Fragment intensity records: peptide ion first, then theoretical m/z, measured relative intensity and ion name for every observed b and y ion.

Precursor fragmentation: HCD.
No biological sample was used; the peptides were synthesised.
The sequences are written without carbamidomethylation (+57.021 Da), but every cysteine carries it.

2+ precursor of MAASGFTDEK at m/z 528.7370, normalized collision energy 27
147.113 : 2 y1+
203.085 : 54 b2+
274.122 : 18 b3+
276.155 : 7 y2+
361.154 : 3 b4+
391.182 : 3 y3+
392.180 : 2 y7++
418.175 : 1 b5+
427.698 : 2 y8++
463.217 : 1 y9++
492.230 : 6 y4+
639.298 : 6 y5+
696.320 : 26 y6+
781.319 : 1 b8+
783.352 : 45 y7+
854.389 : 100 y8+
925.426 : 52 y9+

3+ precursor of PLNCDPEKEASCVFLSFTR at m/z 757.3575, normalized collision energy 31
175.119 : 29 y1+
211.144 : 51 b2+
276.167 : 9 y2+
325.187 : 23 b3+
423.235 : 11 y3+
485.218 : 10 b4+
510.267 : 59 y4+
542.242 : 10 b9++
577.761 : 17 b10++
600.245 : 65 b5+
623.351 : 56 y5+
722.866 : 12 y12++
770.420 : 100 y6+
826.340 : 25 b7+
835.914 : 61 y14++
869.488 : 37 y7+
973.443 : 10 y16++
1029.519 : 35 y8+
1030.464 : 55 y17++
1116.551 : 36 y9+
1187.588 : 26 y10+

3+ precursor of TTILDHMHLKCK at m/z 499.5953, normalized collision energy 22
147.113 : 1 y1+
203.103 : 21 b2+
274.665 : 1 y4++
307.143 : 1 y2+
316.187 : 2 b3+
343.194 : 1 y5++
408.715 : 1 y6++
429.271 : 1 b4+
435.238 : 1 y3+
475.232 : 1 b8++
477.244 : 7 y7++
531.774 : 1 b9++
534.758 : 11 y8++
544.298 : 1 b5+
548.323 : 1 y4+
591.300 : 38 y9++
595.821 : 1 b10++
647.842 : 100 y10++
675.836 : 1 b11++
681.357 : 1 b6+
698.365 : 12 y11++
816.422 : 1 y6+
953.481 : 1 y7+
1068.508 : 1 y8+

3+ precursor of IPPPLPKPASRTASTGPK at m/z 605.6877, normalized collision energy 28
147.113 : 3 y1+
211.144 : 13 b2+
244.166 : 1 y2+
301.187 : 1 y3+
308.197 : 3 b3+
536.791 : 1 y11++
649.365 : 10 y13++
705.907 : 2 y14++
754.433 : 17 y15++
802.960 : 100 y16++
851.486 : 3 y17++
1072.575 : 2 y11+
1297.722 : 2 y13+